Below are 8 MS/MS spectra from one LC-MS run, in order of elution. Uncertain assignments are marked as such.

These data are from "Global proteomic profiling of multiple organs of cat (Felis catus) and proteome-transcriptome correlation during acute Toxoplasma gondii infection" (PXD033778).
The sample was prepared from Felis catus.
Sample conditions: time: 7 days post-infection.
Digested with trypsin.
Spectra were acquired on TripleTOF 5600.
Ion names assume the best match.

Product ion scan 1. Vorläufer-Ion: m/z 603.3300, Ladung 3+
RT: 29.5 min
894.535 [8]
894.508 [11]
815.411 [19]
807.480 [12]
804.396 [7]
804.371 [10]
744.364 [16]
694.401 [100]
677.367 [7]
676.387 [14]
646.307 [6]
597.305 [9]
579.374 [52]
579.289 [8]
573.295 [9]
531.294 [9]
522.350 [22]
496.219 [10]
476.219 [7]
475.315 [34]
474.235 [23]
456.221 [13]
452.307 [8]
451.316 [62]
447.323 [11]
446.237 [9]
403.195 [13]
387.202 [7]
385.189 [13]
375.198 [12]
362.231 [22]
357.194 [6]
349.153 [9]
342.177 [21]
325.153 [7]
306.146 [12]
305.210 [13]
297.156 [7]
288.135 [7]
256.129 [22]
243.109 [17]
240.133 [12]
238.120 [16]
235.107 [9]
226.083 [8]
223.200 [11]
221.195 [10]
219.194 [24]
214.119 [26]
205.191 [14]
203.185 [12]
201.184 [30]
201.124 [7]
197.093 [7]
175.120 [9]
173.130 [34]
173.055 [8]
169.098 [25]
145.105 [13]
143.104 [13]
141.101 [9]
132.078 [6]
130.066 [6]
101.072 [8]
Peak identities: no assignments
Top candidate: unidentified

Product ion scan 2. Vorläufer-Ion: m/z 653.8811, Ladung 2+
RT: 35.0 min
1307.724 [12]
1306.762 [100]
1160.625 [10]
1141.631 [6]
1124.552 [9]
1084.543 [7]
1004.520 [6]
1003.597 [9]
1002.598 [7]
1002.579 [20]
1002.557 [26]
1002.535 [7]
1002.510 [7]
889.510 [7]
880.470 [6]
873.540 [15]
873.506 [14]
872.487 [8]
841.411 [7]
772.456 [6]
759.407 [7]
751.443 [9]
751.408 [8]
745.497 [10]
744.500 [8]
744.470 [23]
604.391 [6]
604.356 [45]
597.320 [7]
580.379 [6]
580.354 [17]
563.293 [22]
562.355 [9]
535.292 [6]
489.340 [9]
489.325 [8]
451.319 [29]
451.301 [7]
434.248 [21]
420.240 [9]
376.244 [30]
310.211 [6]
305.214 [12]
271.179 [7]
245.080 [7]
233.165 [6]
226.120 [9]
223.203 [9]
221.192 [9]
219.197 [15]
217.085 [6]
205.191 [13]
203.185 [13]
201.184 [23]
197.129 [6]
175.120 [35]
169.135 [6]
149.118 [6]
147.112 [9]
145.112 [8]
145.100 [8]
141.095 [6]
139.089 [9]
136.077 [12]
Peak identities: y1 175.120; y6 744.470; y7 873.506; b1 434.248; b2 563.293; b4 759.407; b5 872.487; a2 535.292
Top candidate: [+304.2054]-EEPVLFLR [0.75]

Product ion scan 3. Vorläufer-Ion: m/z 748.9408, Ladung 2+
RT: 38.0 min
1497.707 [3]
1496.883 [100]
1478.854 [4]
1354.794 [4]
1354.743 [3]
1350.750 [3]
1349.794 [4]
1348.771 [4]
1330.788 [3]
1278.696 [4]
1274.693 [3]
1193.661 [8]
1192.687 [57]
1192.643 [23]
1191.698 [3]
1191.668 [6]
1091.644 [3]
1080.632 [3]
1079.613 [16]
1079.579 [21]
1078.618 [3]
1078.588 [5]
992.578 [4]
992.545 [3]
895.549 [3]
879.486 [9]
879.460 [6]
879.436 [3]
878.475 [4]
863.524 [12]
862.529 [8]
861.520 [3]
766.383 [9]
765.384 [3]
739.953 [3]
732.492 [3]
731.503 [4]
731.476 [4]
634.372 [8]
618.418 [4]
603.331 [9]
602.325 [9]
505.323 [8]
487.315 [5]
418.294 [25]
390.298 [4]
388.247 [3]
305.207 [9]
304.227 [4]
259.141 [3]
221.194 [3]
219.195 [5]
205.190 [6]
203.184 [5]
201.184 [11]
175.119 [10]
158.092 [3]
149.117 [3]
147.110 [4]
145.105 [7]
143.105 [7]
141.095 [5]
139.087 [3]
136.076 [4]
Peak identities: y1 175.119; y7 879.486; y8 992.545; y9 1079.579; b1 418.294; b2 505.323; b3 618.418; y1-NH3 158.092; y6-NH3 765.384; b2-H2O 487.315; b8-H2O 1191.668; a1 390.298; precursor-H2O²⁺ 739.953; precursor 1496.883
Top candidate: [+304.2054]-LSLPM[+15.9949]FTVLR [0.50]; or [+304.2054]-LSILYPATTGR with an M+1 precursor [0.20]

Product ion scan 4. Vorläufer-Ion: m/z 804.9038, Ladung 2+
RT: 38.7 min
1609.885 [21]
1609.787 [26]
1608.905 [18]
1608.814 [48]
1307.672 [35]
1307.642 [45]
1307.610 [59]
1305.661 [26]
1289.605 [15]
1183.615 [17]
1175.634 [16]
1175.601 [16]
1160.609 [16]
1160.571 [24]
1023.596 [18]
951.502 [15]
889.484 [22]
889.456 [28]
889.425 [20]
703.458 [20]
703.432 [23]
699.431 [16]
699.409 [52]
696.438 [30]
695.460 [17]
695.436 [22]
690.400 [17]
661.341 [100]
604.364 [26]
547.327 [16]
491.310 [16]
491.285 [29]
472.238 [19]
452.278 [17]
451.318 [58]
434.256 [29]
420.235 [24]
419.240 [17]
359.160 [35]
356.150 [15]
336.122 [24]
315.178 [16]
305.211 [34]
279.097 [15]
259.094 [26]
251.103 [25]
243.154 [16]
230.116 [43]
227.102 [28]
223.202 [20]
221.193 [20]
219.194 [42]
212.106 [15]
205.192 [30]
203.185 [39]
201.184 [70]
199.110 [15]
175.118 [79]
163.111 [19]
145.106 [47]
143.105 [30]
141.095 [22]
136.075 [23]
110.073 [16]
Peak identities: no assignments
Top candidate: not identified

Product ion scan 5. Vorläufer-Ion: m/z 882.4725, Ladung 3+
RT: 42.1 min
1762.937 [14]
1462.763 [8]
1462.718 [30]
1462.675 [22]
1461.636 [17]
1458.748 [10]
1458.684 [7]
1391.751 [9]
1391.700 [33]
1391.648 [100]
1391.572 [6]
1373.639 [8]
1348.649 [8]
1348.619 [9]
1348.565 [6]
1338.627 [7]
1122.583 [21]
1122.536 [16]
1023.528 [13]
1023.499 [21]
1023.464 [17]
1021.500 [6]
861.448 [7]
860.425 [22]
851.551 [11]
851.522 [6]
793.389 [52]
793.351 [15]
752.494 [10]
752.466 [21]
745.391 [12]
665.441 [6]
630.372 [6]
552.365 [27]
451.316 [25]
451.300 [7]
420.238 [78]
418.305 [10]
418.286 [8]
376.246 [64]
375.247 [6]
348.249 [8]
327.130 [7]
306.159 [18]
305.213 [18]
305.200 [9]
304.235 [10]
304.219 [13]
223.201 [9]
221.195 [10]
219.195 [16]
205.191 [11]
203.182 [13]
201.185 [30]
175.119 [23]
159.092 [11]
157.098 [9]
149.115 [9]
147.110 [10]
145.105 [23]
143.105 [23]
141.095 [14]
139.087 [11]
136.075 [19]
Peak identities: no assignments
Top candidate: unassigned

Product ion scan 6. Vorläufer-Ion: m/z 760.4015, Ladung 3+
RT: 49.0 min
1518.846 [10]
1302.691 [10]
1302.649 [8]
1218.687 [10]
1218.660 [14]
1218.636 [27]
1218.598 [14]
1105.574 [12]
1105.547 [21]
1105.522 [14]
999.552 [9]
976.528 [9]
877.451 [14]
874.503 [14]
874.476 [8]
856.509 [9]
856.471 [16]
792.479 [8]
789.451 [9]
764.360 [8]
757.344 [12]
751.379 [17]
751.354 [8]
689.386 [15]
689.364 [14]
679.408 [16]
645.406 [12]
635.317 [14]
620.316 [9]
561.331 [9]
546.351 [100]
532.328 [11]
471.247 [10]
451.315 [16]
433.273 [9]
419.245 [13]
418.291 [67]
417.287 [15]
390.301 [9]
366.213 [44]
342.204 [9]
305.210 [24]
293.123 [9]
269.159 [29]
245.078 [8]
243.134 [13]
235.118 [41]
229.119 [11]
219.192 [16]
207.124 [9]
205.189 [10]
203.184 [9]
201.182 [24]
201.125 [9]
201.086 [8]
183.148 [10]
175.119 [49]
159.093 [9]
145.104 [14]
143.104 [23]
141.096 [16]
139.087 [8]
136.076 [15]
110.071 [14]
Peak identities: y2 269.159; y3 366.213; y7 751.379; b1 418.291; b2 546.351; b6 874.503; b10 1302.691; b6-H2O 856.471; a1 390.301; int DLL 342.204; int EDLL 471.247; imm. H 110.071; tag ion 305.210
Top candidate: [+304.2054]-IQPGSSLAEDLLGEAQPHI [0.55]

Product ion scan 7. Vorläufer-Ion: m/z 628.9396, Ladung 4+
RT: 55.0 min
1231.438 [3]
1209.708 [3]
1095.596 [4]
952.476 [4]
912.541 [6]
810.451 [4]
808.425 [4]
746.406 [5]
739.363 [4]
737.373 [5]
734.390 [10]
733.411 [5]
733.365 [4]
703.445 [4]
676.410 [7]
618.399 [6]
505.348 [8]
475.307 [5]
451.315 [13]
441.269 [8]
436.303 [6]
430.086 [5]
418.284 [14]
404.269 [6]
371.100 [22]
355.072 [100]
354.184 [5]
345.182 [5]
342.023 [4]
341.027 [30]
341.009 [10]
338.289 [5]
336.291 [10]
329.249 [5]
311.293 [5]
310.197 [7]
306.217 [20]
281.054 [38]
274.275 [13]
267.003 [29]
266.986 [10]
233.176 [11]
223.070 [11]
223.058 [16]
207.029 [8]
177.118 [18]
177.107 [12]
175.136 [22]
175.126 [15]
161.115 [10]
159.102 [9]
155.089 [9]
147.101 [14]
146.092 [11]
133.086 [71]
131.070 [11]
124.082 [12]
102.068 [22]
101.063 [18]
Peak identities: no assignments
Top candidate: no confident match

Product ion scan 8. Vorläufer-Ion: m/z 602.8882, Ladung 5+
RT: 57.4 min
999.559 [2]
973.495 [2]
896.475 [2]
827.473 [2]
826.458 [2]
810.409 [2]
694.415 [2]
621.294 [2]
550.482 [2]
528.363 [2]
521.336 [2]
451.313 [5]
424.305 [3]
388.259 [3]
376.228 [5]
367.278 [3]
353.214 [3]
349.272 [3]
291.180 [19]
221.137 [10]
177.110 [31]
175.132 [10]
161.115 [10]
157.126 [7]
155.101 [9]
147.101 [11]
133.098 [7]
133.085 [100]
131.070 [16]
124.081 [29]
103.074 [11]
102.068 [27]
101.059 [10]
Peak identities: no assignments
Top candidate: unknown